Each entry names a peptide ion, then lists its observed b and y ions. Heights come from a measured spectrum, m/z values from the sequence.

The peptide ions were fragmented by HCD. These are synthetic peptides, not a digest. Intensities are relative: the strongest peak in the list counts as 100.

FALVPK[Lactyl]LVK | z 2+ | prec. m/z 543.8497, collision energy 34
	939.624(11%) [y8+]
	868.587(30%) [y7+]
	755.503(25%) [y6+]
	656.434(100%) [y5+]
	559.381(3%) [y4+]
	431.265(1%) [b4+]
	359.265(8%) [y3+]
	332.197(22%) [b3+]
	328.721(8%) [y5++]
	246.181(3%) [y2+]
	219.113(57%) [b2+]
	147.113(5%) [y1+]

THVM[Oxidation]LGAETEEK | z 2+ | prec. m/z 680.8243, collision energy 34
	1122.535(25%) [y10+]
	1085.493(5%) [b10+]
	1023.466(18%) [y9+]
	876.431(15%) [y8+]
	855.403(7%) [b8+]
	763.347(21%) [y7+]
	726.360(6%) [b7+]
	635.288(6%) [y5+]
	630.300(11%) [y11++]
	598.302(10%) [b5+]
	506.246(14%) [y4+]
	485.218(8%) [b4+]
	338.182(39%) [b3+]
	276.155(13%) [y2+]
	239.114(100%) [b2+]
	147.113(20%) [y1+]

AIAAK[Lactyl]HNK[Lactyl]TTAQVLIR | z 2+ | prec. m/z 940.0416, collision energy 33
	1704.964(4%) [b15+]
	1694.955(8%) [y14+]
	1623.918(12%) [y13+]
	1591.880(4%) [b14+]
	1552.881(18%) [y12+]
	1352.765(85%) [y11+]
	1251.669(5%) [b11+]
	1215.706(100%) [y10+]
	1101.663(34%) [y9+]
	1079.584(4%) [b9+]
	978.537(10%) [b8+]
	904.523(6%) [y15++]
	901.547(37%) [y8+]
	847.981(23%) [y14++]
	812.462(17%) [y13++]
	800.499(20%) [y7+]
	778.421(9%) [b7+]
	776.944(18%) [y12++]
	699.451(11%) [y6+]
	676.886(54%) [y11++]
	664.378(20%) [b6+]
	628.414(8%) [y5+]
	527.319(12%) [b5+]
	500.355(6%) [y4+]
	401.287(16%) [y3+]
	327.203(13%) [b4+]
	288.203(8%) [y2+]
	256.166(33%) [b3+]
	185.128(19%) [b2+]
	175.119(32%) [y1+]

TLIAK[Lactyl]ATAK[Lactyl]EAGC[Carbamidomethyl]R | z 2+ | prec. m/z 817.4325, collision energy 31
	1459.746(1%) [b13+]
	1235.605(2%) [y10+]
	1171.657(6%) [b10+]
	964.452(3%) [y8+]
	863.404(1%) [y7+]
	792.367(4%) [y6+]
	771.461(3%) [b7+]
	730.377(12%) [b13++]
	710.367(4%) [y12++]
	653.825(6%) [y11++]
	518.248(2%) [y9++]
	482.729(1%) [y8++]
	463.208(1%) [y4+]
	399.260(8%) [b4+]
	328.223(36%) [b3+]
	215.139(100%) [b2+]
	175.119(30%) [y1+]

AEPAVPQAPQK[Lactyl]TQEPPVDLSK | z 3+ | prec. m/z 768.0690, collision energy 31
	1609.843(1%) [y14+]
	1547.770(1%) [b14+]
	1538.806(10%) [y13+]
	1418.727(3%) [b13+]
	1313.695(4%) [y11+]
	1290.669(1%) [b12+]
	1113.579(15%) [y10+]
	1078.547(2%) [b20++]
	1051.560(2%) [y19++]
	1012.531(14%) [y9+]
	989.505(11%) [b10+]
	967.515(7%) [y17++]
	917.981(65%) [y16++]
	884.472(11%) [y8+]
	861.446(12%) [b9+]
	805.425(17%) [y14++]
	769.907(10%) [y13++]
	764.394(6%) [b8+]
	755.430(100%) [y7+]
	709.867(3%) [b13++]
	658.377(13%) [y6+]
	565.298(1%) [b6+]
	561.324(1%) [y5+]
	468.245(42%) [b5+]
	462.256(26%) [y4+]
	378.219(22%) [y7++]
	369.177(36%) [b4+]
	347.229(22%) [y3+]
	329.692(4%) [y6++]
	298.140(9%) [b3+]
	234.145(22%) [y2+]
	147.113(17%) [y1+]

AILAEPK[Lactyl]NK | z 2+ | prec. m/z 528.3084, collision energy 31
	871.488(56%) [y7+]
	758.404(60%) [y6+]
	687.367(21%) [y5+]
	558.325(82%) [y4+]
	461.272(5%) [y3+]
	379.706(3%) [y6++]
	369.250(10%) [b4+]
	344.187(1%) [y5++]
	298.213(15%) [b3+]
	261.156(12%) [y2+]
	185.128(100%) [b2+]
	147.113(48%) [y1+]

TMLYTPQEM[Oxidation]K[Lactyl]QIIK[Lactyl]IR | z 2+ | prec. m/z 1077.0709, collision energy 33
	1543.851(67%) [y11+]
	1446.798(9%) [y10+]
	1318.740(16%) [y9+]
	1189.697(8%) [y8+]
	1042.662(27%) [y7+]
	842.546(23%) [y6+]
	822.953(7%) [y12++]
	772.429(66%) [y11++]
	723.903(6%) [y10++]
	714.487(22%) [y5+]
	601.403(30%) [y4+]
	488.319(48%) [y3+]
	346.180(55%) [b3+]
	288.203(23%) [y2+]
	233.095(100%) [b2+]
	175.119(45%) [y1+]

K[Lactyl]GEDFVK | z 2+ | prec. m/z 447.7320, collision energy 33
	694.341(100%) [y6+]
	649.283(9%) [b5+]
	637.319(20%) [y5+]
	508.277(17%) [y4+]
	502.214(37%) [b4+]
	393.250(23%) [y3+]
	387.187(26%) [b3+]
	258.145(36%) [b2+]
	246.181(33%) [y2+]
	147.113(89%) [y1+]

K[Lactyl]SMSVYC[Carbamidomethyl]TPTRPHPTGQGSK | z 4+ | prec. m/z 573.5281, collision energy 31
	1262.660(1%) [y12+]
	1045.991(5%) [y19++]
	857.906(2%) [b14++]
	843.904(15%) [y15++]
	809.379(5%) [b13++]
	768.360(10%) [b6+]
	682.357(83%) [y13++]
	674.347(41%) [y7+]
	631.834(86%) [y12++]
	605.296(16%) [b5+]
	583.307(16%) [y11++]
	577.294(9%) [y6+]
	572.273(1%) [b14+++]
	563.749(19%) [b9++]
	532.783(10%) [y10++]
	506.228(19%) [b4+]
	476.246(18%) [y5+]
	464.699(5%) [b7++]
	421.558(5%) [y12+++]
	419.196(31%) [b3+]
	384.683(12%) [b6++]
	337.677(38%) [y7++]
	291.166(6%) [y3+]
	288.155(32%) [b2+]
	147.113(100%) [y1+]